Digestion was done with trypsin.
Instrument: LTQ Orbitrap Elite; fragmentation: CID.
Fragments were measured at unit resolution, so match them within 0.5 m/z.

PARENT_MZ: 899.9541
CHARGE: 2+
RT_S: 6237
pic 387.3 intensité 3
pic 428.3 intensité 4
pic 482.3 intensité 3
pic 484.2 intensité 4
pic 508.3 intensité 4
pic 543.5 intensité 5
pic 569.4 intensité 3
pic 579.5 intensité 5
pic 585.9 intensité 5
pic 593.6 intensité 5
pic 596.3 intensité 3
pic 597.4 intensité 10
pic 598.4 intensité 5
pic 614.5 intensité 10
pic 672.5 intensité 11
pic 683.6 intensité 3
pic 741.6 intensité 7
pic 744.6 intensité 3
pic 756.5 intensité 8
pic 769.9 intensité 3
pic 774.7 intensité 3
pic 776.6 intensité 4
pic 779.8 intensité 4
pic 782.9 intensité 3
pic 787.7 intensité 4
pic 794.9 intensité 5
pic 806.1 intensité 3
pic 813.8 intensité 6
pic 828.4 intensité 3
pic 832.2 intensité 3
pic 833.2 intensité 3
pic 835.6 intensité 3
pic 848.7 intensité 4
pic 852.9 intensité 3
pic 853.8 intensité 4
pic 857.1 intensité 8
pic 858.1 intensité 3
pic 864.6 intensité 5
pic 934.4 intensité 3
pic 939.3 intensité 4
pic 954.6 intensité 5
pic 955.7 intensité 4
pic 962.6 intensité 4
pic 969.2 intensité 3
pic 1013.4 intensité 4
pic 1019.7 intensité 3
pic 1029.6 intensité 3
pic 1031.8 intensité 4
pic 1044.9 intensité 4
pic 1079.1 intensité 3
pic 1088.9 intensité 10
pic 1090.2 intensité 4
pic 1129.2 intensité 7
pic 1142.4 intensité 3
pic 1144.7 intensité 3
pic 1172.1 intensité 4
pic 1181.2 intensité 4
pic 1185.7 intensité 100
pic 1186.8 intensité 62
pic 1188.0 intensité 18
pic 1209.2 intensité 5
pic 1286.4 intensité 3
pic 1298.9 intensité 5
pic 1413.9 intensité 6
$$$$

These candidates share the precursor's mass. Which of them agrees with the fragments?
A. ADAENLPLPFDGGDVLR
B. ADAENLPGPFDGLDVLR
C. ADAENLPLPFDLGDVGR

Option: B; peptide: ADAENLPGPFDGLDVLR. The counts of b and y ions that match are 7 for A, 11 for B and 7 for C.

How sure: 0.99
Peak annotations: 387.3 b4, 597.4 b6-NH3, 598.4 b6-NH3 iso1, 614.5 b6, 672.5 y6, 787.7 y7, 864.6 y16++, 1031.8 y9, 1088.9 y10, 1185.7 y11, 1186.8 y11 iso1, 1298.9 y12